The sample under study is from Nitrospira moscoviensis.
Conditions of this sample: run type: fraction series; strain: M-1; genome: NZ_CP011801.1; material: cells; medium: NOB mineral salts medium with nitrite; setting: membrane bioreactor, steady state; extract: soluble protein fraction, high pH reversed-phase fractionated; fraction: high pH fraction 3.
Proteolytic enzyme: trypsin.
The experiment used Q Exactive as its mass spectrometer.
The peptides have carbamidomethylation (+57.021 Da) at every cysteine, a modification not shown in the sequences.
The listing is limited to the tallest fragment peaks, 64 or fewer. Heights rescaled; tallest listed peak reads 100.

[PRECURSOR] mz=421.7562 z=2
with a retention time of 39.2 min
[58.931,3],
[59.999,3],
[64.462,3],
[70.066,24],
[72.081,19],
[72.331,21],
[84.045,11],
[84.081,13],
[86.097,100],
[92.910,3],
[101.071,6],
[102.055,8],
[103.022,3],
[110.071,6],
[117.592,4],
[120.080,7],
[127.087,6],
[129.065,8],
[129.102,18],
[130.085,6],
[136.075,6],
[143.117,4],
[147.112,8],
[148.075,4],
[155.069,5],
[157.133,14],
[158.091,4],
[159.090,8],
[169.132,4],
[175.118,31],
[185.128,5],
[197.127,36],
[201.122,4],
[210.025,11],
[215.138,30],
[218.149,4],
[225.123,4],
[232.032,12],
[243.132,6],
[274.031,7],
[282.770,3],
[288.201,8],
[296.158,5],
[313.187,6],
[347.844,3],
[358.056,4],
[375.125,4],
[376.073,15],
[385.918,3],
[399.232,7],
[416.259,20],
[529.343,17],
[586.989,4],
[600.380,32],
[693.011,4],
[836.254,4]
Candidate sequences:
  EIALQLR, 70%
  ELALQLR, 25%
Observed mass: 841.498 Da
Fragment ions (first sequence): 175.12 y1; 288.20 y2; 416.26 y3; 529.34 y4; 600.38 y5; 243.13 b2; 158.09 y1-NH3; 399.23 y3-NH3; 225.12 b2-H2O; 296.16 b3-H2O; 102.06 a1; 215.14 a2; 157.13 int IA-CO; 185.13 int IA; 313.19 int ALQ; 84.05 Imm-E-H2O; 86.10 Imm-L/I; 101.07 Imm-Q